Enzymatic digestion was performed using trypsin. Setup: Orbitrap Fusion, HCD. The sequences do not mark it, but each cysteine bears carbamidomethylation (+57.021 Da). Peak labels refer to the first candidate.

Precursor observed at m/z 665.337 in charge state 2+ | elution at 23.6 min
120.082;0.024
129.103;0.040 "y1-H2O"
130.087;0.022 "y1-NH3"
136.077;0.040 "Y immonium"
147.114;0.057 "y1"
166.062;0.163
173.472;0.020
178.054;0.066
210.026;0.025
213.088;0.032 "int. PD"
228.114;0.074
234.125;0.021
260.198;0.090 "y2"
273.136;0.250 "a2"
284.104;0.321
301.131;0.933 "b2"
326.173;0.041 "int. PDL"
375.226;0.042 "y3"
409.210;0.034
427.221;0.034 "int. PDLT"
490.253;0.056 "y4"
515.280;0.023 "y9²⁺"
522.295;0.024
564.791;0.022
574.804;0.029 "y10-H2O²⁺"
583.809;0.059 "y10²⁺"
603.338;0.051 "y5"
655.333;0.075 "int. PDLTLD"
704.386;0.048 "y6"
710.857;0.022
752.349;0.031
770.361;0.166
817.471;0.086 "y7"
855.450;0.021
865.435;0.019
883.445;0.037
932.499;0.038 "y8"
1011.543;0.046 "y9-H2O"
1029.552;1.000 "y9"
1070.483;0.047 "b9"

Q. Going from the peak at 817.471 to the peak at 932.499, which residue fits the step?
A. The separation is 115.028, consistent with aspartate (D) at residue mass 115.027.

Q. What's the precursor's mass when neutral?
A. That works out to 1328.659 Da: (m/z − 1.00728) × 2.

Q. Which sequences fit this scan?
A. YHPDLTLDDLK
Estimated probability: 0.99
Runners-up: -